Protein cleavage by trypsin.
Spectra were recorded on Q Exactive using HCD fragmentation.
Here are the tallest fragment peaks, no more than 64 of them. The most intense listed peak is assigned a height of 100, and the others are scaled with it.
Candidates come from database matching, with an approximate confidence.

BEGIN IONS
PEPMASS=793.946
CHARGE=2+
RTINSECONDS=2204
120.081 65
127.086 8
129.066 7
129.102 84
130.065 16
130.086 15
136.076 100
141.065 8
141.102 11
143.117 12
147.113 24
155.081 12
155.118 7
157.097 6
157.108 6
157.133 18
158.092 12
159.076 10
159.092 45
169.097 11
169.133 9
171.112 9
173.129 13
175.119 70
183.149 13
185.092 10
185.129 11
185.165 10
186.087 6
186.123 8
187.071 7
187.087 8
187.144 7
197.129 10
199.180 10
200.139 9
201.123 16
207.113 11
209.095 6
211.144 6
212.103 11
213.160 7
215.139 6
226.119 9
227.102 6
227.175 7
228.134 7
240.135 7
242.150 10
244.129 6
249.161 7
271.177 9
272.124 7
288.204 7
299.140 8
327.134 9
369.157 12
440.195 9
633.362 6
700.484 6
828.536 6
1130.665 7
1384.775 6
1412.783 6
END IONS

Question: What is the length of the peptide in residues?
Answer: The peptide has 13 residues.

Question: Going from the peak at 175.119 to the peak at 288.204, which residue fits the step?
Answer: The difference is 113.085, which corresponds to leucine or isoleucine (L/I), residue mass 113.084.

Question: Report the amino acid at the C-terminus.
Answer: R, that is, arginine.

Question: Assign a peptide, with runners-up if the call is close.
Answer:
1) (pyro)-QAWAYRQVSLLLR | high

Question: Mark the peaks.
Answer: y1 = 175.119, y2 = 288.204, y6 = 700.484, y7 = 828.536, b3 = 369.157, b4 = 440.195, b12 = 1412.783, y1-18 = 157.108, y1-17 = 158.092, y2-17 = 271.177, y9-17 = 1130.665, a2 = 155.081, a12 = 1384.775, imm Y = 136.076, imm W = 159.092

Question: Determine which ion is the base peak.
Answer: Identity of m/z 136.076: imm Y - the immonium ion of tyrosine.

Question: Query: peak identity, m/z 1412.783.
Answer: The ion b12 accounts for m/z 1412.783: the first 12 residues (QAWAYRQVSLLL), charge 1+.

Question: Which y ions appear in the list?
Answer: y1, y2, y6 and y7.